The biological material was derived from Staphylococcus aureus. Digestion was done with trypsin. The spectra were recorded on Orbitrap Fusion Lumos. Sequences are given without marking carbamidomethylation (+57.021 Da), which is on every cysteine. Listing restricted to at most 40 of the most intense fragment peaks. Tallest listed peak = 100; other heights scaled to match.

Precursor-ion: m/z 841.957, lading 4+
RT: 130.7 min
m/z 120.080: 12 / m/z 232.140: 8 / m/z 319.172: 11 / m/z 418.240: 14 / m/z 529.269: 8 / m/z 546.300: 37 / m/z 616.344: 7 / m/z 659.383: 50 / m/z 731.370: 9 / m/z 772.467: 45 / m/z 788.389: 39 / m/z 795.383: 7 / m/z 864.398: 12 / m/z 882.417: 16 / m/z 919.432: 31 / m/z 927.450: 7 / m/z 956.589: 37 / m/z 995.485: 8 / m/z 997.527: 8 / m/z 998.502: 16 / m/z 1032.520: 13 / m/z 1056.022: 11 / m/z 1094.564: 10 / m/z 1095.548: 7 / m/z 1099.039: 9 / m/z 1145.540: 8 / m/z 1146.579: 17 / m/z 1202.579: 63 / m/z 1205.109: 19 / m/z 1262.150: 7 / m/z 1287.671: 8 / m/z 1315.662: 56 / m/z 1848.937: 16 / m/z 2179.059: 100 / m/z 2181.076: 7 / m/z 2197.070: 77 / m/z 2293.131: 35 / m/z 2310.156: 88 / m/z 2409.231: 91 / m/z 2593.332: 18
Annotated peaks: 120.08 = imm F, 232.14 = y2, 319.17 = y3, 418.24 = y4, 529.27 = y5-NH3, 546.30 = y5, 659.38 = y6, 772.47 = y7, 927.45 = b9, 956.59 = y9, 998.50 = b19++, 1099.04 = b21++, 1146.58 = b22-H2O++, 1202.58 = b12, 1205.11 = b23++, 1287.67 = a13, 1315.66 = b13, 1848.94 = b18, 2179.06 = b21-H2O, 2197.07 = b21, 2293.13 = b22-NH3, 2310.16 = b22, 2409.23 = b23, 2593.33 = b25
Rank 1: RPGEETGVTFAGIPLGHEFNSLVLAILQVSGR 90%
Formula: C151H242N42O45 | Calculated mass: 3363.7939 Da | Share of listed intensity explained: 81% | Bond coverage: 14 of 31 | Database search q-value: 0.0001 | Measured neutral mass: 3363.799 Da